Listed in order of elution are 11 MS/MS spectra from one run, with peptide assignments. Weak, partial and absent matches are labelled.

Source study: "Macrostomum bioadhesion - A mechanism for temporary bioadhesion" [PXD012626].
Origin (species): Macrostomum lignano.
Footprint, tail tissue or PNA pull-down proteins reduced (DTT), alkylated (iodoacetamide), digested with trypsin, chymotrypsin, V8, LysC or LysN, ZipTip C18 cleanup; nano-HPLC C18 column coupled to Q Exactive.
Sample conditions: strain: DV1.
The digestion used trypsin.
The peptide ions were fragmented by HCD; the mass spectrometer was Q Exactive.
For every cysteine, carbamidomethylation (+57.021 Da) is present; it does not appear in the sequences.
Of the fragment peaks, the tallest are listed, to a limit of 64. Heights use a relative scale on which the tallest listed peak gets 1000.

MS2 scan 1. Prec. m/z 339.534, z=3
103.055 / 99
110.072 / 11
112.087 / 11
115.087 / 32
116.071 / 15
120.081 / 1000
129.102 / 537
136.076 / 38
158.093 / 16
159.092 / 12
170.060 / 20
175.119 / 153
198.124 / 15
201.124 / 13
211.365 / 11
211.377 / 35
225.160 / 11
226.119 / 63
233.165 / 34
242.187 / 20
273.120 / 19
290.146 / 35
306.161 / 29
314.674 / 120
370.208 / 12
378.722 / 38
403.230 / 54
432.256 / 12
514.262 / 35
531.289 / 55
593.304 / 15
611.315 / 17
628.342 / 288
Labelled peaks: 175.119: y1 +R, 290.146: y2 +D, 403.230: y3 +I, 531.289: y4 +Q, 628.342: y5 +P, 314.674: y5 2+, 378.722: y6 2+ +K, 158.093: y1-NH3, 273.120: y2-NH3, 514.262: y4-NH3, 611.315: y5-NH3, 306.161: y5-NH3 2+, 370.208: y6-NH3 2+, 233.165: a2, 198.124: PQ-CO internal, 226.119: PQ internal, 242.187: LK internal, 112.087: imm. R-NH3, 120.081: imm. F
Peptide candidates:
* FLKPQIDR (99%)
Share of listed intensity explained: 70%
Bond coverage: 6 of 7
Order not shown by the fragments: F1-L2

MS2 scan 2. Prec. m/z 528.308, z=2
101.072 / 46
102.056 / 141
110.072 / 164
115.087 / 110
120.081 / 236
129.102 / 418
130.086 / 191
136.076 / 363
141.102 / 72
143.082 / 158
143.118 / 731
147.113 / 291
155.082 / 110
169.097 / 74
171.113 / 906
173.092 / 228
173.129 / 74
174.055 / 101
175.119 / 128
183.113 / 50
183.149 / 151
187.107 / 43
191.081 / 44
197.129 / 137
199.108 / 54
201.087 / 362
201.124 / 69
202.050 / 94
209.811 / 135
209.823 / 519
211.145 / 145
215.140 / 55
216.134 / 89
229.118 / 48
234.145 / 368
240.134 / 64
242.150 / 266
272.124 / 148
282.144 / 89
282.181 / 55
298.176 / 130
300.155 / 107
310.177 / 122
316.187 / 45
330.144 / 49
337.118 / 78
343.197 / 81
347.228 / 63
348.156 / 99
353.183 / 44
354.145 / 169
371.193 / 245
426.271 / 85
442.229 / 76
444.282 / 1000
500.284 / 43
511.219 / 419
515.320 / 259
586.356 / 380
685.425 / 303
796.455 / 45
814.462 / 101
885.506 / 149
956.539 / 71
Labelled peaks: 147.113: y1 +K, 234.145: y2 +S, 347.228: y3 +L, 444.282: y4 +P, 515.320: y5 +A, 586.356: y6 +A, 685.425: y7 +V, 814.462: y8 +E, 885.506: y9 +A, 956.539: y10 +A, 171.113: b2 +VA, 242.150: b3 +A, 371.193: b4 +E, 129.102: y1-H2O, 130.086: y1-NH3, 216.134: y2-H2O, 426.271: y4-H2O, 796.455: y8-H2O, 353.183: b4-H2O, 143.118: a2, 343.197: a4, 115.087: AA-CO internal, 141.102: AP-CO internal, 143.082: AA internal, 169.097: AP internal, 173.092: AE-CO internal, 173.129: LS-CO internal, 183.113: LS-H2O internal, 183.149: PL-CO internal, 201.087: AE internal, 201.124: LS internal, 211.145: PL internal, 229.118: EV internal, 240.134: AAP internal, 272.124: AAE internal, 282.144: AEV-H2O internal, 282.181: APL internal, 298.176: PLS internal, 300.155: AEV internal, 102.056: imm. E
Peptide candidates:
* VAAEVAAPLSK (99%)
Share of listed intensity explained: 72%
Bond coverage: 10 of 10
Order not shown by the fragments: none

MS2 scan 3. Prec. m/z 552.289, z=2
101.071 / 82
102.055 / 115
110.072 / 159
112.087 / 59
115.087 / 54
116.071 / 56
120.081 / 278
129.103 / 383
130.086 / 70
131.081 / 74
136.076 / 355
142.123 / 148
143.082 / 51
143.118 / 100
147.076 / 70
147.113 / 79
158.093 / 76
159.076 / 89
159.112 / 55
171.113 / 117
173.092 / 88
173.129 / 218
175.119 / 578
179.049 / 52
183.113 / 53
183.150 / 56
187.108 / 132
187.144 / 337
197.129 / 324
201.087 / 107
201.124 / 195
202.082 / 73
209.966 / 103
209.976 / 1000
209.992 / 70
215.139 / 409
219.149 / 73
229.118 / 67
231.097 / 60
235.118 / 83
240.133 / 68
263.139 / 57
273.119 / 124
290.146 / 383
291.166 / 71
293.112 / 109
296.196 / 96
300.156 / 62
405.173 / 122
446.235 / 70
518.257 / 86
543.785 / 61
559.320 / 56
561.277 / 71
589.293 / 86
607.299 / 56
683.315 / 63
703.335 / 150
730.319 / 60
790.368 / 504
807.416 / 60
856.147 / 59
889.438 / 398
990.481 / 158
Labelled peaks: 175.119: y1 +R, 290.146: y2 +D, 405.173: y3 +D, 518.257: y4 +I, 589.293: y5 +A, 703.335: y6 +N, 790.368: y7 +S, 889.438: y8 +V, 990.481: y9 +T, 215.139: b2 +IT, 158.093: y1-NH3, 273.119: y2-NH3, 197.129: b2-H2O, 296.196: b3-H2O, 187.144: a2, 159.112: VS-CO internal, 173.129: TV-CO internal, 183.113: TV-H2O internal, 187.108: VS internal, 201.124: TV internal, 202.082: SN internal, 229.118: ID internal, 300.156: AID internal, 112.087: imm. R-NH3
Peptide candidates:
* ITVSNAIDDR (99%)
Share of listed intensity explained: 50%
Bond coverage: 9 of 9
Order not shown by the fragments: none

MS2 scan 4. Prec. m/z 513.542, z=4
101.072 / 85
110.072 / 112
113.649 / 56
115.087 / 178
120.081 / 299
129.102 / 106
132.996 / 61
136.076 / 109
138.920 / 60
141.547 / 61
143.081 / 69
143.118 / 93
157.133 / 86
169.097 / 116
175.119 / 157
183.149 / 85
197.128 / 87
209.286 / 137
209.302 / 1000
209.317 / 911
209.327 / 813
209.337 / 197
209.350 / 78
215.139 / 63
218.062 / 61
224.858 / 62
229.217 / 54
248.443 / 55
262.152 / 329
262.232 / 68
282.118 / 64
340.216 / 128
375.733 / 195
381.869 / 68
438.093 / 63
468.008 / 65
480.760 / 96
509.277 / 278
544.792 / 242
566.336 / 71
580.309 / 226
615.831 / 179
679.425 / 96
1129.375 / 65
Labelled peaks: 175.119: y1 +R, 262.152: y2 +S, 480.760: y9 2+, 509.277: y10 2+ +G, 544.792: y11 2+ +A, 580.309: y12 2+ +A, 615.831: y13 2+ +A, 679.425: b6, 340.216: b6 2+, 375.733: b7 2+ +A, 157.133: a2, 101.072: imm. Q
Peptide candidates:
* LARPLQAAAAAGALATRGESR (90%)
Share of listed intensity explained: 28%
Bond coverage: 9 of 20
Order not shown by the fragments: L1-Q6, A13-E19

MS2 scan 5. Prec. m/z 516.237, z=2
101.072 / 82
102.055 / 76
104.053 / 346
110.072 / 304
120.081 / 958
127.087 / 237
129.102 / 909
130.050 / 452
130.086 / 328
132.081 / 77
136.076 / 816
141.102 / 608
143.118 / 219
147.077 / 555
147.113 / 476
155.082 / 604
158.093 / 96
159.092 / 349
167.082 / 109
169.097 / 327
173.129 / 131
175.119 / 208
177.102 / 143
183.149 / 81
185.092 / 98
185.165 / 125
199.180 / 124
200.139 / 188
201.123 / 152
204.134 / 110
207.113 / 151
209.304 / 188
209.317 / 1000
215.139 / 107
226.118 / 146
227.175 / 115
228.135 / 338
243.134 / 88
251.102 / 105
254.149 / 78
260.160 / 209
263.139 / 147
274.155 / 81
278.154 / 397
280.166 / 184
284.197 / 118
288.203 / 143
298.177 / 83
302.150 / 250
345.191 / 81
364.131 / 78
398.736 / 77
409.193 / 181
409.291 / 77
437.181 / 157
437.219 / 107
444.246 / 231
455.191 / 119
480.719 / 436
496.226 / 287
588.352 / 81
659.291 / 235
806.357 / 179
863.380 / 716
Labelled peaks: 147.113: y1 +K, 278.154: y2 +M, 409.193: y3 +M, 496.226: y4 +S, 659.291: y5 +Y, 806.357: y6 +F, 863.380: y7 +G, 480.719: y8 2+ +P, 169.097: b2 +AP, 226.118: b3 +G, 129.102: y1-H2O, 130.086: y1-NH3, 141.102: a2, 302.150: PGF internal, 455.191: GFYS internal, 104.053: imm. M, 120.081: imm. F, 136.076: imm. Y
Peptide candidates:
* APGFYSMMK (99%)
Share of listed intensity explained: 47%
Bond coverage: 8 of 8
Order not shown by the fragments: none

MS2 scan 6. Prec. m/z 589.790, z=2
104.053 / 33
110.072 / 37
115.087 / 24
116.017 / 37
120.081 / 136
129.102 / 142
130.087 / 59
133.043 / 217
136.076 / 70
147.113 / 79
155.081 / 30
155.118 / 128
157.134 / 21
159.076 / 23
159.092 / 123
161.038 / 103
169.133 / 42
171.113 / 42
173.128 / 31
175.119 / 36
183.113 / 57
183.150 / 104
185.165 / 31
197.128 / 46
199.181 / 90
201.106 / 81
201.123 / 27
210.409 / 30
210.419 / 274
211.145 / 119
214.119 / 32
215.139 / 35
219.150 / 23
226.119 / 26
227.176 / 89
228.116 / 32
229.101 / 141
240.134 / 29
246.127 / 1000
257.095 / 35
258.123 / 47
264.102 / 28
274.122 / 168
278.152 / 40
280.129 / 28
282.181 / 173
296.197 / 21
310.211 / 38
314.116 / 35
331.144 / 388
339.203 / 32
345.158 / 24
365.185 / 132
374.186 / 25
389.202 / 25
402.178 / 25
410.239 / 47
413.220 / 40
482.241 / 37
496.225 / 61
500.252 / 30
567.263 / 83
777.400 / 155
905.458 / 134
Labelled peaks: 147.113: y1 +K, 278.152: y2 +M, 365.185: y3 +S, 496.225: y4 +M, 567.263: y5 +A, 777.400: y7 +PL, 389.202: y7 2+, 905.458: y9 +GA, 274.122: b2 +CL, 331.144: b3 +G, 402.178: b4 +A, 129.102: y1-H2O, 130.087: y1-NH3, 133.043: a1, 246.127: a2, 374.186: a4, 171.113: LG internal, 183.150: PL-CO internal, 211.145: PL internal, 226.119: GAP internal, 282.181: APL internal, 339.203: LGAP internal, 413.220: PLAM internal, 500.252: PLAMS internal, 104.053: imm. M
Peptide candidates:
* CLGAPLAMSMK (99%)
Share of listed intensity explained: 60%
Bond coverage: 8 of 10
Order not shown by the fragments: C1-L2, P5-L6

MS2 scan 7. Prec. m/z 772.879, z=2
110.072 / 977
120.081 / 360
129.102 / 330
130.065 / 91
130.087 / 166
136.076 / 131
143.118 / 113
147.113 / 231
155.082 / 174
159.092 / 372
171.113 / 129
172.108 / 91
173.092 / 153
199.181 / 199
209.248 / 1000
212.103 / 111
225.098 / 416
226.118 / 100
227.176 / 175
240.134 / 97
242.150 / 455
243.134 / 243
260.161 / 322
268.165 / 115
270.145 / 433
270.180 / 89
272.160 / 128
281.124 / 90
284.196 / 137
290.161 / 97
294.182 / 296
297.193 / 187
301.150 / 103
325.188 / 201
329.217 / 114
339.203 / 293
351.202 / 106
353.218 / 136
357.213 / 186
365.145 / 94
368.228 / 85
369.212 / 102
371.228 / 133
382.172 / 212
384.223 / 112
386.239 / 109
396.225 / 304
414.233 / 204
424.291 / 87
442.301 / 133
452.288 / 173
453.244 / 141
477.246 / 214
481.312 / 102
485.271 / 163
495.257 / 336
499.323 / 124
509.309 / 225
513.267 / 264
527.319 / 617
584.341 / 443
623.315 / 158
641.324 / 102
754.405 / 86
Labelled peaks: 147.113: y1 +K, 294.182: y2 +F, 225.098: b2 +HS, 129.102: y1-H2O, 130.087: y1-NH3, 110.072: imm. H, 120.081: imm. F, 159.092: imm. W
Peptide candidates:
* HSLNENQIEWFK (90%)
Share of listed intensity explained: 23%
Bond coverage: 3 of 11
Order not shown by the fragments: H1-S2, L3-W10

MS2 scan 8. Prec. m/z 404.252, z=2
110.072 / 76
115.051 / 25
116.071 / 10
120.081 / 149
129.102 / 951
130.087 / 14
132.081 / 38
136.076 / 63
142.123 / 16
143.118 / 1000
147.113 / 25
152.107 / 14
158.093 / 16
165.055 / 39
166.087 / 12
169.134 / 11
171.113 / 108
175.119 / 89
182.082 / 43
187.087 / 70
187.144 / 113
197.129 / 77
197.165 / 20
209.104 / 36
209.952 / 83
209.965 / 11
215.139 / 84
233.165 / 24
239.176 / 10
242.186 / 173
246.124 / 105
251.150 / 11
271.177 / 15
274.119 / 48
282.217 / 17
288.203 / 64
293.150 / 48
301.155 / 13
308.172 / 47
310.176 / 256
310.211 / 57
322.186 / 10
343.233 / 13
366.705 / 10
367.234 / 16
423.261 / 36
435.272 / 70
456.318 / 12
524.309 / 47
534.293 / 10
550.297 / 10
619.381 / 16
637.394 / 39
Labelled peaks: 147.113: y1 +K, 310.176: y2 +Y, 524.309: y4 +LT, 637.394: y5 +L, 171.113: b2 +LG, 129.102: y1-H2O, 130.087: y1-NH3, 293.150: y2-NH3, 619.381: y5-H2O, 143.118: a2, 136.076: imm. Y
Peptide candidates:
* LGLLTYK (80%)
* LGLTLYK (10%)

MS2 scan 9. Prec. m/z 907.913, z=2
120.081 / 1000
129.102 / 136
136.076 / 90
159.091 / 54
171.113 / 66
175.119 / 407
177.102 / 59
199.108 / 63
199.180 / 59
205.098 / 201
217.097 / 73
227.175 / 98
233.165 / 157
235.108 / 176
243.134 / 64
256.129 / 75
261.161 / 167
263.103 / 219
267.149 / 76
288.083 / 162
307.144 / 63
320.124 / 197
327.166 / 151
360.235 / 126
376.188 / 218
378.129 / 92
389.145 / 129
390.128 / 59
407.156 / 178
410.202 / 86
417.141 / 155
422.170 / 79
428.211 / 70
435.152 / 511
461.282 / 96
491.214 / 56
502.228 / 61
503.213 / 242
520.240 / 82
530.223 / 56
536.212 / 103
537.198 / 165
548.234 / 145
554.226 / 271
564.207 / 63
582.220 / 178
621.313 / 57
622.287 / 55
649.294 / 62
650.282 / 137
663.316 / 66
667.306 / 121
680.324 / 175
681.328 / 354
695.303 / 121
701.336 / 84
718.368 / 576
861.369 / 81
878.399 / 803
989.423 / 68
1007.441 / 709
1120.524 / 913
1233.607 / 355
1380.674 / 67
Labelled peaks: 175.119: y1 +R, 360.235: y3 +GK, 461.282: y4 +T, 621.313: y5 +C, 718.368: y6 +P, 878.399: y7 +C, 1007.441: y8 +E, 1120.524: y9 +L, 1233.607: y10 +L, 1380.674: y11 +F, 205.098: b2 +FG, 320.124: b3 +D, 435.152: b4 +D, 582.220: b5 +F, 695.303: b6 +L, 701.336: y6-NH3, 861.369: y7-NH3, 989.423: y8-H2O, 417.141: b4-H2O, 564.207: b5-H2O, 177.102: a2, 407.156: a4, 554.226: a5, 667.306: a6, 199.180: LL-CO internal, 227.175: LL internal, 233.165: FL-CO internal, 235.108: DF-CO internal, 243.134: LE internal, 261.161: FL internal, 263.103: DF internal, 288.083: GDD internal, 376.188: DFL internal, 378.129: DDF internal, 491.214: DDFL internal, 120.081: imm. F
Peptide candidates:
* FGDDFLLECPCTGKR (99%)
Share of listed intensity explained: 75%
Bond coverage: 12 of 14
Order not shown by the fragments: F1-G2, G13-K14

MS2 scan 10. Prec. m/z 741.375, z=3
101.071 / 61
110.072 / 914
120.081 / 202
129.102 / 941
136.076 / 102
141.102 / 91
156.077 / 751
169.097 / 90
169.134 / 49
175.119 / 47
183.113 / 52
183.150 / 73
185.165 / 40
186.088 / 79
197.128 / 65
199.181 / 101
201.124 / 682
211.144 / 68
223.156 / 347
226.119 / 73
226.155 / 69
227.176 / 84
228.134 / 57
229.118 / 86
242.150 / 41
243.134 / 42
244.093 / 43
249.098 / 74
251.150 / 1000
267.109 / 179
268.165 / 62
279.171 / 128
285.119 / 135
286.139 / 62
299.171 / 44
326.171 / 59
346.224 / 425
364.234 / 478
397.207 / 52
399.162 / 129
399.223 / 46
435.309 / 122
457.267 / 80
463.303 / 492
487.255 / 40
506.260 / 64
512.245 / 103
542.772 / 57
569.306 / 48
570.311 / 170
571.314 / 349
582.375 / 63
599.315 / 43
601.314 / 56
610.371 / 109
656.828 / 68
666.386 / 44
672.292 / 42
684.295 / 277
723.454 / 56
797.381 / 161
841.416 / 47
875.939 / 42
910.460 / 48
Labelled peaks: 156.077: y1 +H, 285.119: y2 +E, 399.162: y3 +N, 512.245: y4 +L, 684.295: y6 +GD, 797.381: y7 +L, 910.460: y8 +L, 875.939: y16 2+, 229.118: b2 +DI, 656.828: b12 2+, 267.109: y2-H2O, 201.124: a2, 286.139: LGD internal, 299.171: GQL internal, 399.223: LLGD internal, 101.071: imm. Q, 110.072: imm. H
Peptide candidates:
* DIKDGVREDVGQLLGDLNEH (90%)
Share of listed intensity explained: 35%
Bond coverage: 9 of 19
Order not shown by the fragments: D1-I2, K3-D4, G5-Q12, G15-D16

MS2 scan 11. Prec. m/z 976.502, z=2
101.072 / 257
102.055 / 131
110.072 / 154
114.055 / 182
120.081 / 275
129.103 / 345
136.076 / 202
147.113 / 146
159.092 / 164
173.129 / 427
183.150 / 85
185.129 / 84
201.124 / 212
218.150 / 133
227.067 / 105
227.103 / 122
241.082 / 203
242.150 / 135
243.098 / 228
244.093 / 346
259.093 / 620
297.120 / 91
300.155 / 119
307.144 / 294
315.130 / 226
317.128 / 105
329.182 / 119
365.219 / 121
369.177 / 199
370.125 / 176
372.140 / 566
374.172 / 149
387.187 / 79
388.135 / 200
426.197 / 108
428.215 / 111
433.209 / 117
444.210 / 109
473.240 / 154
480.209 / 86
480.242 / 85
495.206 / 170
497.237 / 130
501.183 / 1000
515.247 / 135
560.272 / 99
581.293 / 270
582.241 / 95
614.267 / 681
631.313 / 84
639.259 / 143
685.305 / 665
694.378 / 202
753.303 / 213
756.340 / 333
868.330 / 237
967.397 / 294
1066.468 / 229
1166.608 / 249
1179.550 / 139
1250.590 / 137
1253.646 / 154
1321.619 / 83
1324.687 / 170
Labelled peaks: 147.113: y1 +K, 218.150: y2 +A, 365.219: y3 +F, 480.242: y4 +D, 581.293: y5 +T, 694.378: y6 +I, 1166.608: y10, 1253.646: y11 +S, 1324.687: y12 +A, 201.124: b2 +SL, 329.182: b3 +Q, 444.210: b4 +D, 515.247: b5 +A, 129.103: y1-H2O, 426.197: b4-H2O, 497.237: b5-H2O, 173.129: a2, 300.155: DAL internal, 315.130: QDA internal, 374.172: PEF internal, 428.215: LQDA internal, 473.240: PEFV internal, 101.072: imm. Q, 102.055: imm. E, 120.081: imm. F
Peptide candidates:
* SLQDALASPEFVITDFAK (99%)
Share of listed intensity explained: 33%
Bond coverage: 13 of 17
Order not shown by the fragments: S1-L2, P9-V12